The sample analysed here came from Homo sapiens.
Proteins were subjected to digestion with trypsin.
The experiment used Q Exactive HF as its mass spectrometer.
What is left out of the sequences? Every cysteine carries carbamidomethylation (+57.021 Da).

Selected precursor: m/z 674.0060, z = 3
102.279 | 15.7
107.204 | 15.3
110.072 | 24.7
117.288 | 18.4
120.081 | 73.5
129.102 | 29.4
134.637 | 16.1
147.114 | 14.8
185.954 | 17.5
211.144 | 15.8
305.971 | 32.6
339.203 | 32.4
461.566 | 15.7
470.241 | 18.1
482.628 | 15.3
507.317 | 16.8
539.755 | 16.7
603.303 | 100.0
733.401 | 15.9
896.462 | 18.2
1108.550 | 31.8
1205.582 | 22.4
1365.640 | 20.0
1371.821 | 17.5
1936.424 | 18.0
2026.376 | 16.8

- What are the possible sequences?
  PLQMPTFPPDYGFPERK
Confidence in the match: 99%

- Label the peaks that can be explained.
    120.081 imm F
  129.102 y1-H2O
  147.114 y1
  211.144 b2
  339.203 b3
  470.241 b4
  603.303 y10++
  733.401 y6
  896.462 y7
  1108.550 y9
  1205.582 y10